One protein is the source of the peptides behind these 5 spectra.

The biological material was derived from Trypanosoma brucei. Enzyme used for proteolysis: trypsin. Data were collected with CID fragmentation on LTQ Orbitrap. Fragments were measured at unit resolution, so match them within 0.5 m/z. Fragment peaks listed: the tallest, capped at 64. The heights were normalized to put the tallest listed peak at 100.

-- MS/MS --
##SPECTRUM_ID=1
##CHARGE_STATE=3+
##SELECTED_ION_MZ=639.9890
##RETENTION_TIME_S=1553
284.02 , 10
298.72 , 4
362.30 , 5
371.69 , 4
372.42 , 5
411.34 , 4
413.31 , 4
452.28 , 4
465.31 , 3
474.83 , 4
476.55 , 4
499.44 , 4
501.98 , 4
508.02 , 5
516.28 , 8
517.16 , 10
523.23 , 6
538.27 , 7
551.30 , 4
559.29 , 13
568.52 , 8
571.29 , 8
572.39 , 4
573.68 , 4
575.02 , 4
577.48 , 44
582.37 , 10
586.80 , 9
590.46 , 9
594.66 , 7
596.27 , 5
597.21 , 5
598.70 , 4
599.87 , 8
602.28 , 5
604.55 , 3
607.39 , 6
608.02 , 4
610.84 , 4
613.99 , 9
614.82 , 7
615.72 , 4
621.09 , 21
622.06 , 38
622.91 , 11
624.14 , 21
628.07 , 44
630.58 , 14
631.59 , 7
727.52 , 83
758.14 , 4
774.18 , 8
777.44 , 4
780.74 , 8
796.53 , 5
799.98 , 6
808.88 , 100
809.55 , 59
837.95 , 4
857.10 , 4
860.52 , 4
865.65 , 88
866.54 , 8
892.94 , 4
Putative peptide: STLYYC(+57.02)C(+57.02)LDKPELKK (99%)
Fragment ions: y12²⁺ 808.88 | y13²⁺ 865.65 | y11²⁺ 727.52 | y13³⁺ 577.48 | b5 628.07 | y4 517.16 | b3-H2O 284.02 | y5 613.99

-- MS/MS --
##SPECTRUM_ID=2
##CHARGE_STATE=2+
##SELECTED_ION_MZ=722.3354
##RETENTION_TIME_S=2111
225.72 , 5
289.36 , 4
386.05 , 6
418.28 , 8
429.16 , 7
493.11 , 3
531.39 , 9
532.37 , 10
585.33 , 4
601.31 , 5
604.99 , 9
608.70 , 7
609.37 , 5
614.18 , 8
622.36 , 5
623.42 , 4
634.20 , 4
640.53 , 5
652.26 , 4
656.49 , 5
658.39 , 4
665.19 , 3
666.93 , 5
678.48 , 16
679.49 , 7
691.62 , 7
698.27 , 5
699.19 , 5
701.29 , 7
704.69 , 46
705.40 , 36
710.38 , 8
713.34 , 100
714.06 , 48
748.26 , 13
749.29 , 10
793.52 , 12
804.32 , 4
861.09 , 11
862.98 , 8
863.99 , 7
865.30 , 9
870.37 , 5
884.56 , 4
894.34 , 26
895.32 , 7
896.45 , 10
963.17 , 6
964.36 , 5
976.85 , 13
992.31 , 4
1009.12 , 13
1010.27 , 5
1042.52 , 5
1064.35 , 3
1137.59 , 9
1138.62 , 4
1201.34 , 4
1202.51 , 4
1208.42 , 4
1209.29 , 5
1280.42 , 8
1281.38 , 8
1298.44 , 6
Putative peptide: QNC(+57.02)FTDFIEAAK (99%)
Fragment ions: precursor-H2O²⁺ 713.34 | y8 894.34 | y6 678.48 | b6-H2O 748.26 | y7 793.52 | b7-NH3 896.45 | b4-H2O 532.37 | y5 531.39 | b9-H2O 1137.59 | y4 418.28 | y6 13C 679.49 | y10²⁺ 601.31 | b5-NH3 634.20 | y11²⁺ 658.39 | y3 289.36

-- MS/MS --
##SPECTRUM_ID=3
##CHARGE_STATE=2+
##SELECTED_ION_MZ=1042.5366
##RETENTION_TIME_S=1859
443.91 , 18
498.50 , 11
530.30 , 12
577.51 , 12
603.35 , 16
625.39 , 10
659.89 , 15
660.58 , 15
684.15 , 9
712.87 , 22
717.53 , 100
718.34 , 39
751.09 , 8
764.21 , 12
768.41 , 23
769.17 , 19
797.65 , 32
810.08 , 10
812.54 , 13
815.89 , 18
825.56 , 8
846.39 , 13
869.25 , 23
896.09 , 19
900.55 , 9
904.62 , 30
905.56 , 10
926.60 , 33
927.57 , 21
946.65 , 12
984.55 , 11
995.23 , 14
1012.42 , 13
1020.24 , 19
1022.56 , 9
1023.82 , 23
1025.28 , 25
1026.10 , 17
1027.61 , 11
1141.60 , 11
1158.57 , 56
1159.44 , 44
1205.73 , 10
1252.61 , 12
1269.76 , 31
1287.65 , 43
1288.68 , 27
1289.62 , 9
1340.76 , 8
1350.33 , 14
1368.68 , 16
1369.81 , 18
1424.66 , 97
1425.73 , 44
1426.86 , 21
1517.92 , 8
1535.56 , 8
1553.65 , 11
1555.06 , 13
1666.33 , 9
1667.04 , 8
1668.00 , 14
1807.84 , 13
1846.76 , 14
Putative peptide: YIAALQHENPTEGGPFLAR (99%)
Fragment ions: y7 717.53 | y13 or b13 1424.66 | y11 1158.57 | y11 13C 1159.44 | y12 1287.65 | y7 13C 718.34 | b8 926.60 | b7 797.65 | y17²⁺ 904.62 | y12 13C 1288.68 | y16²⁺ 869.25 | y13²⁺ or b13²⁺ 712.87 | b8 13C 927.57 | y5 603.35 | y6 or b6 660.58 | y8 846.39 | y17 1807.84 | y10-NH3 1027.61 | y11-NH3 1141.60 | b9-H2O 1022.56

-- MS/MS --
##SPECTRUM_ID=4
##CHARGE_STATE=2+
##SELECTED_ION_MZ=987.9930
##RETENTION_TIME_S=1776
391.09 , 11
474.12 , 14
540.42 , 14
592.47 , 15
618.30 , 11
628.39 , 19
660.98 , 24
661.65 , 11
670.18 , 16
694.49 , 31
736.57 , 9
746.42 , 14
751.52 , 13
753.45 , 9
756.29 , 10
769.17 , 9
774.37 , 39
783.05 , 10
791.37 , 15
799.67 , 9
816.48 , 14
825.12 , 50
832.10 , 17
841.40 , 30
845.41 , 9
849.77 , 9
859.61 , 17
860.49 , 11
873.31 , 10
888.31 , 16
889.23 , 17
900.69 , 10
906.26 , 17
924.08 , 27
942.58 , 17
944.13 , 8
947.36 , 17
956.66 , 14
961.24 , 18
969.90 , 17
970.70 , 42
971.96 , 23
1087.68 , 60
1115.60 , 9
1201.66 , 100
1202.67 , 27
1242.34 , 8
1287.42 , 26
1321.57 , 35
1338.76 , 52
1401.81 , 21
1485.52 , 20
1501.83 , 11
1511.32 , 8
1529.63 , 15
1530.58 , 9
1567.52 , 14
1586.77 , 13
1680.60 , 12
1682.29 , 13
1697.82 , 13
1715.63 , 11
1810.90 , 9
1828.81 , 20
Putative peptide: YYFYHNTGLQNQSVLK (99%)
Fragment ions: y11 1201.66 | y10 1087.68 | y12 1338.76 | y14²⁺ 825.12 | b5 774.37 | y11 13C 1202.67 | b11 1401.81 | b15 1828.81 | b6 888.31 | y12²⁺ 670.18 | b12 1529.63 | y11-H2O²⁺ 592.47 | y7 816.48 | b3 474.12 | a5 746.42 | b14-H2O 1697.82 | y13²⁺ 751.52 | y13 1501.83 | b5-H2O 756.29 | b12 13C 1530.58 | b15-H2O 1810.90

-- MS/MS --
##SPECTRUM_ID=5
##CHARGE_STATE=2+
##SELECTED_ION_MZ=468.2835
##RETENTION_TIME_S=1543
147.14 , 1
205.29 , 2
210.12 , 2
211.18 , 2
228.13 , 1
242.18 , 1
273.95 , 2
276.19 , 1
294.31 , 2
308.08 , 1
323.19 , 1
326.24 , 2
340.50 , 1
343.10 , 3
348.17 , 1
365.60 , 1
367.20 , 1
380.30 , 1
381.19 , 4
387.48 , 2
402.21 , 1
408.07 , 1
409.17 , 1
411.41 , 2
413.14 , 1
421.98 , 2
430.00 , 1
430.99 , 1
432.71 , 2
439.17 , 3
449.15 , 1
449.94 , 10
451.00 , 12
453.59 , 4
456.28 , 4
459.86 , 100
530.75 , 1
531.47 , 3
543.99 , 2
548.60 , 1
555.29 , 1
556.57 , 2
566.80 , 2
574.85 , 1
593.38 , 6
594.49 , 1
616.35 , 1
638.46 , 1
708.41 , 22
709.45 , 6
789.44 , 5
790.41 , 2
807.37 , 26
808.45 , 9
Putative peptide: KVDLVSFK (99%)
Fragment ions: y7 807.37 | y6 708.41 | y7 13C 808.45 | y5 593.38 | y6 13C 709.45 | b4 456.28 | y3 381.19 | b3 343.10 | b4-NH3 439.17 | b2-H2O 210.12 | b3-NH3 326.24 | y5 13C 594.49

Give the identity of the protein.
Prolyl endopeptidase (Tb10.6k15.2520, Q38AG2).

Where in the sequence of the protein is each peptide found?
YYFYHNTGLQNQSVLK (85-100), STLYYCCLDKPELKK (356-370), KVDLVSFK (386-393), QNCFTDFIEAAK (519-530), YIAALQHENPTEGGPFLAR (643-661).

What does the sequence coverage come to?
Coverage: 70 of 698 residues, 10%.